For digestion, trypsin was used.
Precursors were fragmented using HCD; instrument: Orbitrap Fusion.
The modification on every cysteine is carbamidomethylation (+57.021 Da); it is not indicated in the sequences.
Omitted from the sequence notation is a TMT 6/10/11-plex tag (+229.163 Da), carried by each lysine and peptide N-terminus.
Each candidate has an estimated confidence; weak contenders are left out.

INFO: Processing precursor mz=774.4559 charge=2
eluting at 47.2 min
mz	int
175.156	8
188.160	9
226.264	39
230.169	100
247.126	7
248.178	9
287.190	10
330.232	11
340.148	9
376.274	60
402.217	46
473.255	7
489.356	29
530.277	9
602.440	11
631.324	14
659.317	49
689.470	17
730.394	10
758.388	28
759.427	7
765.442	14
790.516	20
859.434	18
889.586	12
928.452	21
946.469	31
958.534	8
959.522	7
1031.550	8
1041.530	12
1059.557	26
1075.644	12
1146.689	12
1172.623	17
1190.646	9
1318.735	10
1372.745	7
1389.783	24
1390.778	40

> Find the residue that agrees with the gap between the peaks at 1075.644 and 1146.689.
For a gap of 71.045, the match is alanine (A), with residue mass 71.037.

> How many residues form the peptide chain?
Residues: 11.

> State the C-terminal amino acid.
Lysine, i.e. K.

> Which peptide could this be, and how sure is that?
GDAGEVTSLLK [99%]

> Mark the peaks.
whole tag	230.17
b1	287.19
y1	376.27
b2	402.22
b3	473.26
y2	489.36
b4	530.28
y3	602.44
a5	631.32
b5	659.32
y4	689.47
a6	730.39
b6	758.39
prec-H2O^2	765.44
y5	790.52
b7	859.43
y6	889.59
b8-H2O	928.45
b8	946.47
a9	1031.55
b9-H2O	1041.53
b9	1059.56
y8	1075.64
y9	1146.69
b10	1172.62